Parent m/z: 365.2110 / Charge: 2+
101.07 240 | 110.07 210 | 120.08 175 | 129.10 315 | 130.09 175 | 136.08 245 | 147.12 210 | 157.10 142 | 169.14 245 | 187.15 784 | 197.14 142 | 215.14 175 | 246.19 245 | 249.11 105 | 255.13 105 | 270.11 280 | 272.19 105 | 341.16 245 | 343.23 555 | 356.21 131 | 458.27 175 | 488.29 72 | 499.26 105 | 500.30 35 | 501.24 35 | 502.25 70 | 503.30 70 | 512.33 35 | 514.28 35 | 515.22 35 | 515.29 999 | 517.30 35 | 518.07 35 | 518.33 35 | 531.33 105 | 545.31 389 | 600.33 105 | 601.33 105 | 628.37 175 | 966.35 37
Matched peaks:
- 343.23: y3
- 458.27: y4
- 515.29: y5
- 628.37: y6
- 215.14: b2
- 129.10: y1-H2O
- 130.09: y1-NH3
- 187.15: a2
- 356.21: prec-H2O++
- 270.11: internal GDP
ID: TLGDPVK
Estimated probability: 0.99
Mods: none
Backbone bonds with an ion: 4 of 6
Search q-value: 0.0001
Precursor neutral mass: 728.407 Da
Stretches of unproven order: P5-K7

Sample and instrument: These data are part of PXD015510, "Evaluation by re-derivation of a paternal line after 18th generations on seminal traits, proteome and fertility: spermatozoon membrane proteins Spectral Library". Taxon: Oryctolagus cuniculus cuniculus. Pooled sperm membrane protein extracts resolved by 1D SDS-PAGE, 5 gel slices in-gel trypsin digested; nanoLC C18 30-min gradient on TripleTOF 5600, data-dependent acquisition for SWATH spectral library. Peptides were produced with trypsin as the protease. Data acquired on TripleTOF 5600.